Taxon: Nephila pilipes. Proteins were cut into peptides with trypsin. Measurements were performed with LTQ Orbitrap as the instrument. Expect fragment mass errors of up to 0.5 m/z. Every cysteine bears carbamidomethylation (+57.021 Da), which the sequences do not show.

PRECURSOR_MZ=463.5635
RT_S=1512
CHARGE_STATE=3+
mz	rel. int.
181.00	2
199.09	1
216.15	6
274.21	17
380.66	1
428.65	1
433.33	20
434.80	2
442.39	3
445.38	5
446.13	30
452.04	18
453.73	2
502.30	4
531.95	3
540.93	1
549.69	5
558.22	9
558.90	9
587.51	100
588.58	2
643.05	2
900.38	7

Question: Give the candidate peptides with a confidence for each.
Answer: {"SQGINEGAKDDVR": 0.99}

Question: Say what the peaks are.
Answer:
| m/z | ion |
|---|---|
| 216.15 | b2+ |
| 274.21 | y2+ |
| 445.38 | y8++ |
| 502.30 | y9++ |
| 558.22 | b11++ |
| 558.90 | y10++ |
| 587.51 | y11++ |

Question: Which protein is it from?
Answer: Major ampullate spidroin 3C variant 1 (MaSp3C1, A0A8X6USJ2), residues 47 to 59.

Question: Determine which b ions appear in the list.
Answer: b2 and b11.

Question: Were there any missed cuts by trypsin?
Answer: 1: after K9.

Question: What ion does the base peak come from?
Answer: Peak m/z 587.51 -> y11++: the last 11 residues (GINEGAKDDVR), charge 2+.